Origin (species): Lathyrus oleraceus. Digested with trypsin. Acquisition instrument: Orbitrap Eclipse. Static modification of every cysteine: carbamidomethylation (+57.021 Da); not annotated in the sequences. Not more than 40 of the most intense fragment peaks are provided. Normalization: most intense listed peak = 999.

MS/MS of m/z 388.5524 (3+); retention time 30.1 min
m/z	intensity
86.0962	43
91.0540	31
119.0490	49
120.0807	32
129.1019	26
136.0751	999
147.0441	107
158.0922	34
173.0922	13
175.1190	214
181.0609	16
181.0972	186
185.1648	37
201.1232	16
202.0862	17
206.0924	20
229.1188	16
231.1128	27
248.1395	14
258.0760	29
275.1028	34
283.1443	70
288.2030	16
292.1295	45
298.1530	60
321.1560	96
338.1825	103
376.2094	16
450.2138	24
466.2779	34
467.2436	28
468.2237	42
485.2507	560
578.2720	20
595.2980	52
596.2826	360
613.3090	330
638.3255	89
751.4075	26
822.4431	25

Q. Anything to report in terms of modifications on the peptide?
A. No, none.

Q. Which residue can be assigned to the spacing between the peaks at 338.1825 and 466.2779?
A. Observed 128.0954, residue mass 128.0950, matched to lysine (K).

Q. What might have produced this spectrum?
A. LVEAIGDKYR (high)

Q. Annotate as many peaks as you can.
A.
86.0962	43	immonium L/I
91.0540	31	?
119.0490	49	?
120.0807	32	?
129.1019	26	?
136.0751	999	immonium Y
147.0441	107	?
158.0922	34	y1-NH3
173.0922	13	?
175.1190	214	y1
181.0609	16	?
181.0972	186	?
185.1648	37	a2
201.1232	16	int. VE-CO
202.0862	17	?
206.0924	20	?
229.1188	16	int. VE
231.1128	27	?
248.1395	14	?
258.0760	29	?
275.1028	34	?
283.1443	70	?
288.2030	16	?
292.1295	45	?
298.1530	60	?
321.1560	96	y2-NH3
338.1825	103	y2
376.2094	16	y6^2
450.2138	24	?
466.2779	34	y3
467.2436	28	y8-H2O^2
468.2237	42	?
485.2507	560	?
578.2720	20	?
595.2980	52	?
596.2826	360	?
613.3090	330	?
638.3255	89	y5
751.4075	26	y6
822.4431	25	y7

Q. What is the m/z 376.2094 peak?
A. The signal at m/z 376.2094 is annotated y6^2: the last 6 residues (IGDKYR), charge 2+.

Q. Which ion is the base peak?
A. The ion immonium Y accounts for m/z 136.0751: the immonium ion of tyrosine.

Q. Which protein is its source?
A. Zinc metalloprotease egy1 (KIW84_032921, A0A9D5B2Z6, Pisum sativum), residues 180 to 189.